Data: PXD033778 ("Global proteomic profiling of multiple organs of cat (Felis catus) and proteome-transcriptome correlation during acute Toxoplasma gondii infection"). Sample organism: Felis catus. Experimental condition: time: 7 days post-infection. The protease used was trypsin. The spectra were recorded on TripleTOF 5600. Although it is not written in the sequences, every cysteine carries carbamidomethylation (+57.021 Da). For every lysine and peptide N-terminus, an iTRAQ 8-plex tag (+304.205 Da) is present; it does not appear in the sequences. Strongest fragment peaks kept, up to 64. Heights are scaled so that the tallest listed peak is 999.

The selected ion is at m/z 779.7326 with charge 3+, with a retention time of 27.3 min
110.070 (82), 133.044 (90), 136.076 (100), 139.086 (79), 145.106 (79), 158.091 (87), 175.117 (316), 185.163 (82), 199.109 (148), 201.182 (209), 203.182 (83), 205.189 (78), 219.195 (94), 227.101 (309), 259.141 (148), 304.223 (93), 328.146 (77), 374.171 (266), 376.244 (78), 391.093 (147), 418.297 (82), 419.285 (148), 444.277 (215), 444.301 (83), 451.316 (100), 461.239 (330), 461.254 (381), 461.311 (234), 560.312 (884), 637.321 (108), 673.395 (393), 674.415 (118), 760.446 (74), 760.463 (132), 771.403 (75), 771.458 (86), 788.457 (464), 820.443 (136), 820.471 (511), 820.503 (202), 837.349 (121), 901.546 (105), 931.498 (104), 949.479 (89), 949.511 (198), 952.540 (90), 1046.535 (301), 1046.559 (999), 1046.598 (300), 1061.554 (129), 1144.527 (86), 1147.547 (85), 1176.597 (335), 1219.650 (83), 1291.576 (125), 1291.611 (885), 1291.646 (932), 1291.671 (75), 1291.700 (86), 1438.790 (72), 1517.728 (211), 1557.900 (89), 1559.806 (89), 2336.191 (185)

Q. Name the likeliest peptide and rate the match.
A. RPTEICDDPEFIVGGATR [almost certain]

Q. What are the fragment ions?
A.
C(cam) immonium 133.04
y1-NH3 158.09
y1 175.12
internal-PT 199.11
internal-PE 227.10
y2-NH3 259.14
internal-PEF 374.17
internal-CDD 391.09
y5 461.25
b1 461.31
y6 560.31
b8-H2O++ 637.32
y7 673.40
a4 760.46
b4 788.46
y8 820.47
b5 901.55
y9-H2O 931.50
y9 949.51
y10 1046.56
b6 1061.55
b7 1176.60
b8 1291.61
b10 1517.73

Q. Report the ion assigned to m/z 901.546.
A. The annotation at m/z 901.546 is b5, which stands for the first 5 residues (RPTEI), charge 1+.

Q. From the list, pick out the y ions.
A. y1, y5, y6, y7, y8, y9 and y10.